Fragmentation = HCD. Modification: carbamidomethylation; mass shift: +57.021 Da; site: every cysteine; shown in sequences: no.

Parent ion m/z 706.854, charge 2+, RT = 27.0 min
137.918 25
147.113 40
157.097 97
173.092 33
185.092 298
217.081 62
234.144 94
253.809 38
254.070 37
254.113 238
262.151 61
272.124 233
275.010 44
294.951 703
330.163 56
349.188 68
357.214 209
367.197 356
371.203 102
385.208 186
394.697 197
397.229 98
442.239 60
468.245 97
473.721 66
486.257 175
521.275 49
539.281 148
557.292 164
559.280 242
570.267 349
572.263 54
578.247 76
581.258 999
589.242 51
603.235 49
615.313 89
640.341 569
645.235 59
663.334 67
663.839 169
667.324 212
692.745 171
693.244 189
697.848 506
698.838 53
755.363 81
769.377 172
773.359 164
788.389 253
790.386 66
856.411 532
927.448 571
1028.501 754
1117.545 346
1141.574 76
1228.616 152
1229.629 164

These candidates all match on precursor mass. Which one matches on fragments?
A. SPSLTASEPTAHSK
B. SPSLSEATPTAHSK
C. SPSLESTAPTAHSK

The answer is SPSLTASEPTAHSK, option A.

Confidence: confident
Annotated peaks:
147.113: y1
234.144: y2
371.203: y3
442.239: y4
640.341: y6
769.377: y7
856.411: y8
927.448: y9
1028.501: y10
1141.574: y11
1228.616: y12
663.334: y13++
185.092: b2
272.124: b3
385.208: b4
486.257: b5
557.292: b6
773.359: b8
254.113: b3-H2O
367.197: b4-H2O
468.245: b5-H2O
539.281: b6-H2O
755.363: b8-H2O
157.097: a2
357.214: a4
697.848: p-H2O++
173.092: internal TA
217.081: internal SE
1229.629: y12 M+1